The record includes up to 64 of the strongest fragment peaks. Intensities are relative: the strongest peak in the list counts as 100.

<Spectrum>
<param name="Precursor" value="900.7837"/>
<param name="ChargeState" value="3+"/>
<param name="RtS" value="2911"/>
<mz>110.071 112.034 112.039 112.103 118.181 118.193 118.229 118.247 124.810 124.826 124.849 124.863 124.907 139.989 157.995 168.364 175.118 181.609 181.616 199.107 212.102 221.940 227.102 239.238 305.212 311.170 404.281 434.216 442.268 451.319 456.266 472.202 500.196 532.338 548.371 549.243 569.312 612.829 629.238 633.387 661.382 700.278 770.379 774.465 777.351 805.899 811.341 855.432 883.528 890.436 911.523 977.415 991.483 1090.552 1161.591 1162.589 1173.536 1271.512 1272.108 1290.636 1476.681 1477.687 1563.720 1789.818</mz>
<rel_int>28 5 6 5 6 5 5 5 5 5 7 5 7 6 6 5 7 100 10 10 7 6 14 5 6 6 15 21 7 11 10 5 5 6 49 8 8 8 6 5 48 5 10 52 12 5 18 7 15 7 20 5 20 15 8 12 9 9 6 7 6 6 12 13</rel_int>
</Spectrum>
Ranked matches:
1) [TMTpro]-VQELHPESGEEAVTLVEDMQR (confidence 99%)
Modifications: a TMTpro tag on the N-terminus
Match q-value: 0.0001
Protein: Zinc finger protein 263 (ZNF263, O14978)
Location: 101-121
Observed mass: 2699.329 Da
Fragment matches:
- imm. H, 110.071
- y1, 175.118
- PE-CO internal, 199.107
- PE internal, 227.102
- cleaved tag, 305.212
- b1, 404.281
- y3, 434.216
- b5++, 456.266
- PESGE internal, 500.196
- b2, 532.338
- y4, 549.243
- b7++, 569.312
- b8++, 612.829
- PESGEE internal, 629.238
- a3, 633.387
- b3, 661.382
- b11++, 770.379
- b4, 774.465
- y6, 777.351
- b12++, 805.899
- b13++, 855.432
- a5, 883.528
- y7, 890.436
- b5, 911.523
- y8, 991.483
- y9, 1090.552
- y10, 1161.591
- y10 M+1, 1162.589
- y11, 1290.636
- y13, 1476.681
- y13 M+1, 1477.687
- y14, 1563.720
- y16, 1789.818

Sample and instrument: Sample from Homo sapiens. Sample conditions: material: Merkel cell carcinoma cells. enzyme=trypsin. Mass spectrometer Orbitrap Eclipse, fragmentation HCD.